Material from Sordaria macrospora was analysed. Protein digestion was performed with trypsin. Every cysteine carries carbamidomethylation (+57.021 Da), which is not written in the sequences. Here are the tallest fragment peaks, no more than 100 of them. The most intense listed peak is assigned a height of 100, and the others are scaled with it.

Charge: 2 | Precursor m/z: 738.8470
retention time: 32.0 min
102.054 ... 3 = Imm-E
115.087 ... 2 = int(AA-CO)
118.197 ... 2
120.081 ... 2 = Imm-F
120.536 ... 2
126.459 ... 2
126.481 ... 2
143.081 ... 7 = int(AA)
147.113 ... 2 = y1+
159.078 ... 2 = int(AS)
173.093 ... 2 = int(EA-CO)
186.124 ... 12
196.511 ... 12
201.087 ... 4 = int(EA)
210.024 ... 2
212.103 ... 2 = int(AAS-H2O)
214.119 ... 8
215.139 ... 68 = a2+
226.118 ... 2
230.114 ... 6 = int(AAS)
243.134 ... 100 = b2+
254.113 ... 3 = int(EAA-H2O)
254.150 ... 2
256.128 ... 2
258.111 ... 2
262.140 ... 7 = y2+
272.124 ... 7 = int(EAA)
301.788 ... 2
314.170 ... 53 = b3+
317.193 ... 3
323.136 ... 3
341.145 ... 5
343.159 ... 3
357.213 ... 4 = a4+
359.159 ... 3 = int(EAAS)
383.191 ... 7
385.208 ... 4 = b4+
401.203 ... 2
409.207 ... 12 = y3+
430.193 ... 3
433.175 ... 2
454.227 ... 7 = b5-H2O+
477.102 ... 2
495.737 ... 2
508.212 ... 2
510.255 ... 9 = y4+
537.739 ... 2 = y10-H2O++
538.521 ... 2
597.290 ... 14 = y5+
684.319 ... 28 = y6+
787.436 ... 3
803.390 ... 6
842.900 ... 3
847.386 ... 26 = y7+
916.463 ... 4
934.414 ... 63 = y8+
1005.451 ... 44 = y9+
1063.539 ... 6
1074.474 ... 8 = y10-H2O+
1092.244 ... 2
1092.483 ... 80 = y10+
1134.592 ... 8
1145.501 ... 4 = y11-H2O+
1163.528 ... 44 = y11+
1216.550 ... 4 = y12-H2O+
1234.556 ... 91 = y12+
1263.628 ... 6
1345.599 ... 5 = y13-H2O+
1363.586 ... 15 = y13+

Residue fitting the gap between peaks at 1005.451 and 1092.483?
The gap amounts to 87.032; the matching residue is serine (S) at residue mass 87.032.

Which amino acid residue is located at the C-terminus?
Lysine (K)

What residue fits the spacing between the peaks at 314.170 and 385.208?
The spacing comes out at 71.038. That corresponds to alanine (A), residue mass 71.037.

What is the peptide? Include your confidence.
IEAASASYSSTFDK
Match probability: 0.99
Other possibilities: none

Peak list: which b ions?
b2, b3 and b4.

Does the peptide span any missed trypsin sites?
No, none.

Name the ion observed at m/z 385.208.
Assignment for m/z 385.208: b4+, i.e. the first 4 residues (IEAA), charge 1+.

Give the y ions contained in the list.
y1, y2, y3, y4, y5, y6, y7, y8, y9, y10, y11, y12 and y13.